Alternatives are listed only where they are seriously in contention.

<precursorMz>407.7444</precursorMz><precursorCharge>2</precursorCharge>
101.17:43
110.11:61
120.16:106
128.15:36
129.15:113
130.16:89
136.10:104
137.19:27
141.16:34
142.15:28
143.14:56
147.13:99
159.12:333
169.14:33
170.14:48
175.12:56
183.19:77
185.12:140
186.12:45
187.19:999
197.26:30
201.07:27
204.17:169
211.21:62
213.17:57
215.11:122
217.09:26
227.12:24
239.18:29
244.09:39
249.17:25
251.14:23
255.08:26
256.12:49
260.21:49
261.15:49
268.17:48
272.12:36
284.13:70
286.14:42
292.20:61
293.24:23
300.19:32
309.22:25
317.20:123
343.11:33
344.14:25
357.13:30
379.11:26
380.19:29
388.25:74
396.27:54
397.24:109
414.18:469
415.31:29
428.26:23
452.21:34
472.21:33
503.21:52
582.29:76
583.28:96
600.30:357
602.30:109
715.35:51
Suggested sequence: TLWPLGK (0.99)
Formula: C40H63N9O9; Error: -0.8 ppm; Bond coverage: 5 of 6; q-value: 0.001; Observed mass: 813.474 Da; Residues the ladder does not order: T1-L2
Assignments: y1 +K (147.13), y2 +G (204.17), y3 +L (317.20), y4 +P (414.18), y5 +W (600.30), b2 +TL (215.11), y1-H2O (129.15), y3-NH3 (300.19), y4-NH3 (397.24), y5-NH3 (583.28), a2 (187.19), imm. W (159.12), y4+i (415.31)

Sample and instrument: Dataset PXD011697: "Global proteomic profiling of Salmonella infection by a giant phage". The sample analysed here came from Salmonella phage SPN3US. The proteins underwent trypsin digestion. Spectra from Orbitrap Fusion Lumos. Fragment tolerance: 0.5 m/z.